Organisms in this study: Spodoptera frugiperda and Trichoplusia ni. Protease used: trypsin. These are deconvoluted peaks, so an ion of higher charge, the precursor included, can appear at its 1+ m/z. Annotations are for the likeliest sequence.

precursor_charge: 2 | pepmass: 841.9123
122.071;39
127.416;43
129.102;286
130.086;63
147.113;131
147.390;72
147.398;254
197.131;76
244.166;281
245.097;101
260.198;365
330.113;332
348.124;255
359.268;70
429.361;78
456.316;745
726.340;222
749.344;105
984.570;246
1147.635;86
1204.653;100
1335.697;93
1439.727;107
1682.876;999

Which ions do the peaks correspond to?
y1 at 147.113; y2 at 260.198; y3 at 359.268; y4 at 456.316; y9 at 984.570; y10 at 1147.635; y11 at 1204.653; y12 at 1335.697; b3 at 348.124; y1-H2O at 129.102; y1-NH3 at 130.086; b3-H2O at 330.113

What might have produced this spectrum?
MSEMGYDGDKIPVIK
Confidence in the match: 99%

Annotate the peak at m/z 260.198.
Peak m/z 260.198 -> y2: the last 2 residues (IK), charge 1+.

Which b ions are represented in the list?
b3.